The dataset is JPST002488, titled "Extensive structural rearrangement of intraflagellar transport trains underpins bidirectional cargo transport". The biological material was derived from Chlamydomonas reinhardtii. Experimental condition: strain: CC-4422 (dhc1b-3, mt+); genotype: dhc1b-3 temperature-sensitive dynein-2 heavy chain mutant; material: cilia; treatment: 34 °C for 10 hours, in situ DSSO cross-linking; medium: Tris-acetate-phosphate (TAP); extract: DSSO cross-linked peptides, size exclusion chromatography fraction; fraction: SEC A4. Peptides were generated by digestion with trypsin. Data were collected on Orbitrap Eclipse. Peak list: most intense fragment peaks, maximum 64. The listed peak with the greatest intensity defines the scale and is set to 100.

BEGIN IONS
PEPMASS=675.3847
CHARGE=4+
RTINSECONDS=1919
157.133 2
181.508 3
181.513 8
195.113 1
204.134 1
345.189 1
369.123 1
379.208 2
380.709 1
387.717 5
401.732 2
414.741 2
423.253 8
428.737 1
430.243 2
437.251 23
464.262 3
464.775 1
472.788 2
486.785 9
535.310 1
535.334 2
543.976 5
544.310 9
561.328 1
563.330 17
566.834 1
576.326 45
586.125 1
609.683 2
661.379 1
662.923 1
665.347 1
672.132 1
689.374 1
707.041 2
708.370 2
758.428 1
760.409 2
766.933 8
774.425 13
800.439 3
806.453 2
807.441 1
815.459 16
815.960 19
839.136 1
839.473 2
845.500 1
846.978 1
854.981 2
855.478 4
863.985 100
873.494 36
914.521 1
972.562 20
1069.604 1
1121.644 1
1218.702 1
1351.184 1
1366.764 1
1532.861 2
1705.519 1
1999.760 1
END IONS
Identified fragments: y7 = 774.425 | y7^2 = 387.717 | b8 = 873.494 | b8^2 = 437.251 | y7-NH3^2 = 379.208 | y8-NH3^2 = 428.737 | b6-H2O = 661.379 | b7-H2O = 758.428 | b8-H2O = 855.478 | a8 = 845.500
Sequence: HAFLPLPPGGNKLALLGEVLGADSRR
Confidence in the match: 0.60
Measured neutral mass: 2697.510 Da